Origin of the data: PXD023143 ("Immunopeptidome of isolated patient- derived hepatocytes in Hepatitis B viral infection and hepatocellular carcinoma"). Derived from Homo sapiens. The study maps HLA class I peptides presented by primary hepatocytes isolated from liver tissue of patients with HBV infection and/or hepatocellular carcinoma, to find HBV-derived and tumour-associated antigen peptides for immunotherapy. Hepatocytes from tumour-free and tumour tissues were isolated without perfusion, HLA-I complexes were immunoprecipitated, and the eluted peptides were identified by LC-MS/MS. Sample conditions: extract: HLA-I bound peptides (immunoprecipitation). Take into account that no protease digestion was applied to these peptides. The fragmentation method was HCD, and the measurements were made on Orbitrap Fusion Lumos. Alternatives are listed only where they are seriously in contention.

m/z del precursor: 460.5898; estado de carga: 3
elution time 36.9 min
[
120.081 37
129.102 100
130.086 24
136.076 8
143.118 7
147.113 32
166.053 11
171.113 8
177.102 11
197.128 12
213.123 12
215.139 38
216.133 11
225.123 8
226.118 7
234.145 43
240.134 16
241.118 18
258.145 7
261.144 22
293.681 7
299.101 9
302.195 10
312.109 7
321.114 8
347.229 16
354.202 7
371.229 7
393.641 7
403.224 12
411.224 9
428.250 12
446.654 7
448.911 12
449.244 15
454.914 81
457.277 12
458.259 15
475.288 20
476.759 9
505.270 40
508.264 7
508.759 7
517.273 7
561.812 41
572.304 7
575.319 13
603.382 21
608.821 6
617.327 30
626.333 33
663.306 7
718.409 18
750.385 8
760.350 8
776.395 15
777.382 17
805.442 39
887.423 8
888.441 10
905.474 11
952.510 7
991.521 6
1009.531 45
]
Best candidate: KEIGFSDKQISK
Certainty: 99%
Calculated mass: 1378.7456 Da
Precursor mass error: +1.4 ppm
Share of listed intensity explained: 78%
Backbone bonds with an ion: 11 of 11
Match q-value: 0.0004
Species: Homo sapiens
Precursor neutral mass: 1378.748 Da
Residues the ladder does not order: none
Fragment matches: F immonium (120.08), y1-H2O (129.10), y1-NH3 (130.09), internal-IG-CO (143.12), y1 (147.11), internal-IG (171.11), y2-H2O (216.13), y2 (234.15), b2-H2O (240.13), b2-NH3 (241.12), b2 (258.15), y5-NH3++ (293.68), y5++ (302.20), y3 (347.23), b3-NH3 (354.20), b3 (371.23), y7++ (403.22), b4-NH3 (411.22), b4 (428.25), precursor-NH3+++ (454.91), y4-H2O (457.28), y4-NH3 (458.26), y4 (475.29), y8++ (476.76), y9++ (505.27), b9-H2O++ (508.26), b9-NH3++ (508.76), b9++ (517.27), y10++ (561.81), b5 (575.32), y5 (603.38), b11++ (617.33), y11++ (626.33), y6 (718.41), b7-NH3 (760.35), b7 (777.38), y7 (805.44), b8-NH3 (888.44), b8 (905.47), y8 (952.51), y9-H2O (991.52), y9 (1009.53)